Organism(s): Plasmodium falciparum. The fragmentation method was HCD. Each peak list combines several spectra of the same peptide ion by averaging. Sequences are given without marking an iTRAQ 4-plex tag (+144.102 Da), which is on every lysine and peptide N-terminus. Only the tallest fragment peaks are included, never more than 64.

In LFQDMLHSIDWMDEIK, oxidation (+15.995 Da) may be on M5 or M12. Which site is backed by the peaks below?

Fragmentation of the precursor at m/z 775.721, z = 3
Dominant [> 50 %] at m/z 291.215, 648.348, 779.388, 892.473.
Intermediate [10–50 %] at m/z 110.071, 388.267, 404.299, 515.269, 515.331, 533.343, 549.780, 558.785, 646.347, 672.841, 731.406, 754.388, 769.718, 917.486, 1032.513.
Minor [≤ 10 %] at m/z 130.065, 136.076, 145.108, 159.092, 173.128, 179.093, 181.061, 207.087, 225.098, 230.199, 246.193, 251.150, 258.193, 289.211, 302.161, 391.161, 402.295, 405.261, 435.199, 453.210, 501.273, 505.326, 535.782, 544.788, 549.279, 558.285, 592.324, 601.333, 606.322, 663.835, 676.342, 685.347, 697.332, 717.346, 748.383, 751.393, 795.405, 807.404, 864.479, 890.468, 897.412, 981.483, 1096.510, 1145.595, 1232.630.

The modification is placed on M12, which gives LFQDMLHSIDWM[Oxidation]DEIK. Fits M12, not M5: b8 2+ at 558.785, b10 2+ at 672.841 and b6 at 892.473.

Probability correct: 0.98
Peak annotations: 291.215 (y1), 404.299 (y2), 533.343 (y3), 795.405 (y5), 981.483 (y6), 1096.510 (y7), 717.346 (y10 2+), 258.193 (b1), 405.261 (b2), 648.348 (b4), 779.388 (b5), 892.473 (b6), 515.269 (b7 2+), 558.785 (b8 2+), 672.841 (b10 2+), 515.331 (y3-H2O), 731.406 (y5-CH4SO), 917.486 (y6-CH4SO), 1032.513 (y7-CH4SO), 1145.595 (y8-CH4SO), 1232.630 (y9-CH4SO), 685.347 (y10-CH4SO 2+), 549.780 (b8-H2O 2+), 606.322 (b9-H2O 2+), 663.835 (b10-H2O 2+), 230.199 (a1), 505.326 (a3), 751.393 (a5), 864.479 (a6), 754.388 (precursor-CH4SO 3+), 769.718 (precursor-H2O 3+), 207.087 (int HS-H2O), 225.098 (int HS), 251.150 (int LH), 391.161 (int FQD), 453.210 (int HSID), 110.071 (Imm-H), 159.092 (Imm-W), 145.108 (intact tag)